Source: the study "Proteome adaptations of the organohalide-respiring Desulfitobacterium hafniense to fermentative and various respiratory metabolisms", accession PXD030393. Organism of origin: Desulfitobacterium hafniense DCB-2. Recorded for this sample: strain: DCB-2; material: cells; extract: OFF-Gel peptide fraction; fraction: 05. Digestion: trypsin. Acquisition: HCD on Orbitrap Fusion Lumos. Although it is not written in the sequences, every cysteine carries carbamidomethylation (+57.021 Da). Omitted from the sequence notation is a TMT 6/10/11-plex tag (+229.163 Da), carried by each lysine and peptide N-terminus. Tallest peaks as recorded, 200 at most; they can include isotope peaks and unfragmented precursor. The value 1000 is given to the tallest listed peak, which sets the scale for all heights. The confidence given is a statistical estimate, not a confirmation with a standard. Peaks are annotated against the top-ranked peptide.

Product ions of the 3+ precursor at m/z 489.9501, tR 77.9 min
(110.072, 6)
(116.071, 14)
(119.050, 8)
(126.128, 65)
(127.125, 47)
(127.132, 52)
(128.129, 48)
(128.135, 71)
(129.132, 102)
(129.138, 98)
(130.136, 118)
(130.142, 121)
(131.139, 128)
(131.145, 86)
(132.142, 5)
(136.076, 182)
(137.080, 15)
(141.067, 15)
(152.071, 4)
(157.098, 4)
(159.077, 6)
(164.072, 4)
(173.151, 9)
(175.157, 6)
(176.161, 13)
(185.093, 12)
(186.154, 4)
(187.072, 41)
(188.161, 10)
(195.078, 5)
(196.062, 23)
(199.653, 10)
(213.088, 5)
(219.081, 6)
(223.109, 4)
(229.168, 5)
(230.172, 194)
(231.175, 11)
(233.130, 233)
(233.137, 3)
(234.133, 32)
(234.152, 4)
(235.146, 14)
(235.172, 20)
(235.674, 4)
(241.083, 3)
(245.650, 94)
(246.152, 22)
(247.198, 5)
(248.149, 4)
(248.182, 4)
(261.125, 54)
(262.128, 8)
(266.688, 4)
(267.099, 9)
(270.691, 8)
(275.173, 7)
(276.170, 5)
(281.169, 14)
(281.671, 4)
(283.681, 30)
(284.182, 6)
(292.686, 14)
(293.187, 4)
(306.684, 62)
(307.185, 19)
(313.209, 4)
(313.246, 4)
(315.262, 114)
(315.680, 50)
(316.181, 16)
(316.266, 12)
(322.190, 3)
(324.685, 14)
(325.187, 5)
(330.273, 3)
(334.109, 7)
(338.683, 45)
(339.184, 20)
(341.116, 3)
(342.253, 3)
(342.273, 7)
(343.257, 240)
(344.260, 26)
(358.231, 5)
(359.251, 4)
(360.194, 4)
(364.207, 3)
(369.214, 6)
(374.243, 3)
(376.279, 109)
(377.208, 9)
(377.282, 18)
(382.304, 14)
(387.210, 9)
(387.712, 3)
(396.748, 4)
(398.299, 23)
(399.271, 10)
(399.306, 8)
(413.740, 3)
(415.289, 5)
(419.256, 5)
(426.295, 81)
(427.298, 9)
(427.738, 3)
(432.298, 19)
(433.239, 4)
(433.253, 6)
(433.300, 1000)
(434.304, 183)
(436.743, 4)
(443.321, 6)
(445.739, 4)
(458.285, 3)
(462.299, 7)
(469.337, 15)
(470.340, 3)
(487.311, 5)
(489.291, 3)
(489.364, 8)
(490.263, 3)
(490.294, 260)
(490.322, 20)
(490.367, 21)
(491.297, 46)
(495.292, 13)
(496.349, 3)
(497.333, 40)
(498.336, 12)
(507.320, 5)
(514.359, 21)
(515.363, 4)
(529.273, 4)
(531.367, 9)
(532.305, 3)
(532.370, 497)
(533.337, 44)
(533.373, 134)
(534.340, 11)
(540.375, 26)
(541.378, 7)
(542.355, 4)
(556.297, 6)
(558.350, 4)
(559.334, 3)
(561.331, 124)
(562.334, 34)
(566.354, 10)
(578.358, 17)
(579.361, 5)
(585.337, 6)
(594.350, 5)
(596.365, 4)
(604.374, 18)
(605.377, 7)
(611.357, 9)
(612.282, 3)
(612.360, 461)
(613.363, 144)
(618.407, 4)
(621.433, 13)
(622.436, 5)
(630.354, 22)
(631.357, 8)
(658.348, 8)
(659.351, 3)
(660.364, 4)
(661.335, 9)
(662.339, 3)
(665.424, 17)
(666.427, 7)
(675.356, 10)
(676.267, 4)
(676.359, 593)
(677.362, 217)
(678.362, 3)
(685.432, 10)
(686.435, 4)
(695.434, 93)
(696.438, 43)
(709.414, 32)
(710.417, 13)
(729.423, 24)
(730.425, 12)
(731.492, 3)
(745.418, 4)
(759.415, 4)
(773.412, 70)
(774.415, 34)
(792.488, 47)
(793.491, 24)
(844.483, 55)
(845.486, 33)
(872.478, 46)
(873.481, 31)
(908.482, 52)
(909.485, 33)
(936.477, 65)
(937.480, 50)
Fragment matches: 376.279 -> y1 +K | 433.300 -> y2 +G | 532.370 -> y3 +V | 266.688 -> y3++ | 695.434 -> y4 +Y | 792.488 -> y5 +P | 396.748 -> y5++ | 343.257 -> b1 +I | 561.331 -> b3 +M[+15.9949]A | 676.359 -> b4 +D | 773.412 -> b5 +P | 936.477 -> b6 +Y | 359.251 -> y1-NH3 | 415.289 -> y2-H2O | 514.359 -> y3-H2O | 426.295 -> b2-CH4SO | 497.333 -> b3-CH4SO | 612.360 -> b4-CH4SO | 658.348 -> b4-H2O | 709.414 -> b5-CH4SO | 872.478 -> b6-CH4SO | 315.262 -> a1 | 462.299 -> a2 | 533.337 -> a3 | 745.418 -> a5 | 908.482 -> a6 | 157.098 -> int. VG | 159.077 -> int. AD-CO | 185.093 -> int. DP-CO | 187.072 -> int. AD | 213.088 -> int. DP | 219.081 -> int. M[+15.9949]A | 233.130 -> int. PY-CO | 261.125 -> int. PY | 334.109 -> int. M[+15.9949]AD | 360.194 -> int. PYV | 136.076 -> Y immonium | 230.172 -> whole tag | 126.128 -> reporter ion | 127.125 -> reporter ion | 127.132 -> reporter ion | 128.129 -> reporter ion | 128.135 -> reporter ion | 129.132 -> reporter ion | 129.138 -> reporter ion | 130.136 -> reporter ion | 130.142 -> reporter ion | 131.139 -> reporter ion | 131.145 -> reporter ion | 132.142 -> reporter ion M+1 | 137.080 -> Y immonium M+1 | 231.175 -> whole tag M+1 | 234.133 -> int. PY-CO M+1 | 262.128 -> int. PY M+1 | 316.266 -> a1 M+1 | 344.260 -> b1 M+1 | 377.282 -> y1 M+1 | 427.298 -> b2-CH4SO M+1 | 434.304 -> y2 M+1 | 498.336 -> b3-CH4SO M+1 | 515.363 -> y3-H2O M+1 | 533.373 -> y3 M+1 | 534.340 -> a3 M+1 | 562.334 -> b3 M+1 | 613.363 -> b4-CH4SO M+1 | 659.351 -> b4-H2O M+1 | 677.362 -> b4 M+1 | 678.362 -> b4 M+2 | 696.438 -> y4 M+1 | 710.417 -> b5-CH4SO M+1 | 774.415 -> b5 M+1 | 793.491 -> y5 M+1 | 873.481 -> b6-CH4SO M+1 | 909.485 -> a6 M+1 | 937.480 -> b6 M+1
Sequences that fit:
* IM[+15.9949]ADPYVGK: 99%
Modified residues: oxidation on M2
Precursor error: +5.2 ppm
Intensity explained: 80%
Protein match: Elongation factor G (fusA, B8G1W3)
Position in protein: 315-323
Organism: Desulfitobacterium hafniense
Order not shown by the fragments: M2-A3